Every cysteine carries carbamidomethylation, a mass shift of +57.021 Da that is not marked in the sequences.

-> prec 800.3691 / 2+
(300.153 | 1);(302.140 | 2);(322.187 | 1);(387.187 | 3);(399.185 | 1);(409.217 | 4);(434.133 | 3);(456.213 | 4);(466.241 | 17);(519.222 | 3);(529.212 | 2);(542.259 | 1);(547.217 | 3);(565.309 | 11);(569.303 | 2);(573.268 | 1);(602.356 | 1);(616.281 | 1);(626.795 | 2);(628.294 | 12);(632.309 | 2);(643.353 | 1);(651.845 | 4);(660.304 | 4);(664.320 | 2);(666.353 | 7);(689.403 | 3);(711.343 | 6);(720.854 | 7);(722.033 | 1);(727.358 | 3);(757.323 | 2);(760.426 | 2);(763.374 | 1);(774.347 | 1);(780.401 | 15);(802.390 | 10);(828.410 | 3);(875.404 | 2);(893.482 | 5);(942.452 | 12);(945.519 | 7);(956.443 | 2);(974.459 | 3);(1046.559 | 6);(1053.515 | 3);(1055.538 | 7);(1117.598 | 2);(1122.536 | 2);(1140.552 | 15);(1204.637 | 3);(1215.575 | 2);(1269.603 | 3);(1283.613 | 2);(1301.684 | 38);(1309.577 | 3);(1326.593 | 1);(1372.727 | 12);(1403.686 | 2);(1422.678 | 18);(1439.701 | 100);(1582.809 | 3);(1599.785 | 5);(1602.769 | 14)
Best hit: LGESCINTVGSFRC
Confidence in the match: fairly confident, 85%
Mods: only the fixed ones | Molecular formula: C65H106N20O23S2 | Theoretical neutral mass: 1598.7181 Da | Mass error: +3.5 ppm | Intensity explained: 10% | Backbone bonds with an ion: 8 of 13 | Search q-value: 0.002 | Protein: Fibulin-1 (FBLN1, P23142) | Measured neutral mass: 1598.724 Da | Peptide ends: one end was not made by the enzyme | Stretches of unproven order: L1-E3, G10-R13
Marked peaks: 300.153 -> b3; 387.187 -> b4; 519.222 -> a5; 529.212 -> b5-H2O; 547.217 -> b5; 632.309 -> a6; 660.304 -> b6; 711.343 -> b13^2; 757.323 -> b7-NH3; 774.347 -> b7; 875.404 -> b8; 956.443 -> b9-H2O; 974.459 -> b9; 1053.515 -> y9; 1403.686 -> b13-H2O

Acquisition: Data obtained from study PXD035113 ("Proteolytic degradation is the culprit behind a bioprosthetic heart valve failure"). Sample from Homo sapiens. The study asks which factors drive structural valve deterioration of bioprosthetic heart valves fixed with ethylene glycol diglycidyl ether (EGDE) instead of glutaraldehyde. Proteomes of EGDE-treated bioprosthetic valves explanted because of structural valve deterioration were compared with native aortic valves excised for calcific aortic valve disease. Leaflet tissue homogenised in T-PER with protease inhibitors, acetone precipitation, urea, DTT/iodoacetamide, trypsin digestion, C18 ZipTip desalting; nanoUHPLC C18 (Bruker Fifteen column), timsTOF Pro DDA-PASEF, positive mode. The protease here was trypsin.